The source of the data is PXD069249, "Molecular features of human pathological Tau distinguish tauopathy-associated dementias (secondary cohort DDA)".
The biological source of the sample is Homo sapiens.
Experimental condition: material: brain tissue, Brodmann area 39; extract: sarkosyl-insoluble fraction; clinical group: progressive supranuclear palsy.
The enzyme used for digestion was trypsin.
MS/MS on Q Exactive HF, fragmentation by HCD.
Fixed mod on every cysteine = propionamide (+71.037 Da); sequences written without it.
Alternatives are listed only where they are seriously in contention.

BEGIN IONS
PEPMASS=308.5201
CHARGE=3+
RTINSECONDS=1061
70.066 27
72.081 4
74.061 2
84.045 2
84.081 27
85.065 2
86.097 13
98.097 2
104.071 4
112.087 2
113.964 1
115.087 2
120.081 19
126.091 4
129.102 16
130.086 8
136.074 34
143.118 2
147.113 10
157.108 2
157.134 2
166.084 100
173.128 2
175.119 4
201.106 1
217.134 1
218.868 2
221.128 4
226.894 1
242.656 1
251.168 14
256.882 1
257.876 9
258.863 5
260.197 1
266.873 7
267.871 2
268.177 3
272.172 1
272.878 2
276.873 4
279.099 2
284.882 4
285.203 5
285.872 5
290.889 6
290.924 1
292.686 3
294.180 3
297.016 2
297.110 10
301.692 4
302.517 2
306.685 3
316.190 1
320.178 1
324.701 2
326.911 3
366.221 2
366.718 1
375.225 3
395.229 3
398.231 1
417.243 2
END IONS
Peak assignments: 70.066 = P immonium | 74.061 = y1^2 | 84.081 = K-NH3 immonium | 112.087 = R-NH3 immonium | 120.081 = F immonium | 129.102 = y1-H2O | 130.086 = y1-NH3 | 147.113 = y1 | 268.177 = b2-NH3 | 285.203 = b2 | 294.180 = y2 | 302.517 = parent-H2O^3 | 306.685 = b5-H2O^2 | 320.178 = y5^2 | 395.229 = y3
Sequence: RKPFTFK (95%)
Modifications: none
Chemical formula: C45H70N12O9
Matched intensity: 31%
Backbone bonds with an ion: 4 of 6
Organism: Homo sapiens
Observed mass: 922.538 Da